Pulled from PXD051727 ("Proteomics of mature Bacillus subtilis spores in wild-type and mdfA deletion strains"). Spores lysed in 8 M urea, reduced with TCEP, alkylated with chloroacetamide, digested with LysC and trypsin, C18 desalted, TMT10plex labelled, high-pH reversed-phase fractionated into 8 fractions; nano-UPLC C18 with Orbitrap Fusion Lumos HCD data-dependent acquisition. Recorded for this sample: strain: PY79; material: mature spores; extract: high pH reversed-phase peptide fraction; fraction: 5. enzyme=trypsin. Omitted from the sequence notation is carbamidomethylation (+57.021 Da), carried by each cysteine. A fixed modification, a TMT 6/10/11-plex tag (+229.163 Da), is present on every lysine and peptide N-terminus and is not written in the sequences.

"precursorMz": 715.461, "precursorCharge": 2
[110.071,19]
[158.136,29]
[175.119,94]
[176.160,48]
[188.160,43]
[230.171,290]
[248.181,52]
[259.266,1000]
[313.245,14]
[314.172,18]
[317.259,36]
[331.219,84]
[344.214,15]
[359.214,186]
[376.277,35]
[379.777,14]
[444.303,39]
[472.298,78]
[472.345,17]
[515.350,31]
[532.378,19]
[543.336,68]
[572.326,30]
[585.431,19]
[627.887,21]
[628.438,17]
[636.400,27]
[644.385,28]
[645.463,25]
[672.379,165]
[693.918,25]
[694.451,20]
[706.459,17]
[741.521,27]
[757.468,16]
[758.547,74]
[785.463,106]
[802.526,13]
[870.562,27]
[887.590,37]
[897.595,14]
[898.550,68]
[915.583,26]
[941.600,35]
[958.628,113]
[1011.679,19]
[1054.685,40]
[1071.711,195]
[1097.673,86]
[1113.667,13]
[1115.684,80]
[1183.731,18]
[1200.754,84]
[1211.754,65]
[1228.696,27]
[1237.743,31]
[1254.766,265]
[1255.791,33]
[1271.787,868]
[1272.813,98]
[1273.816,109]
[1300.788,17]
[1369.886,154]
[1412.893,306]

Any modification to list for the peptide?
None.

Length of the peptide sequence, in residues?
The peptide has 8 residues.

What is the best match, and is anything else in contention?
EIAEILKR (99%)

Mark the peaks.
175.119 = y1; 230.171 = whole tag; 314.172 = internal IAE; 331.219 = a1; 359.214 = b1; 379.777 = y4^2; 444.303 = y5^2; 472.298 = b2; 515.350 = y2-NH3; 532.378 = y2; 543.336 = b3; 628.438 = y3-NH3; 644.385 = a4; 645.463 = y3; 672.379 = b4; 706.459 = prec-H2O^2; 741.521 = y4-NH3; 757.468 = a5; 758.547 = y4; 785.463 = b5; 870.562 = y5-NH3; 887.590 = y5; 898.550 = b6; 941.600 = y6-NH3; 958.628 = y6; 1054.685 = y7-NH3; 1071.711 = y7